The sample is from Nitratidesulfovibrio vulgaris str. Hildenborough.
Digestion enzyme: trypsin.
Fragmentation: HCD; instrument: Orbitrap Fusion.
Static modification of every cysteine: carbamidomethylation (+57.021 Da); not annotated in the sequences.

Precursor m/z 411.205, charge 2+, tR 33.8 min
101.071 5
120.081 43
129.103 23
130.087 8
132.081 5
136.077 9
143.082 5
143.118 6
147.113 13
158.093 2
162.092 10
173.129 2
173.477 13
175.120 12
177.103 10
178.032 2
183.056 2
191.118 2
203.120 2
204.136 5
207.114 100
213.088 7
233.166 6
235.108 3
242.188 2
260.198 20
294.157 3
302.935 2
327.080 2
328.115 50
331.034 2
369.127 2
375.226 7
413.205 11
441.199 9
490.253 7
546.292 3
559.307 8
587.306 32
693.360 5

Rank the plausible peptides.
SFPDDLK (99%)

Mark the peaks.
| m/z | ion |
|---|---|
| 207.114 | a2 |
| 328.115 | internal PDD |
| 120.081 | immonium F |
| 587.306 | y5 |
| 129.103 | y1-H2O |
| 260.198 | y2 |
| 147.113 | y1 |
| 441.199 | internal PDDL |
| 130.087 | y1-NH3 |
| 375.226 | y3 |
| 490.253 | y4 |
| 213.088 | internal PD |
| 294.157 | y5++ |
| 235.108 | b2 |
| 242.188 | y2-H2O |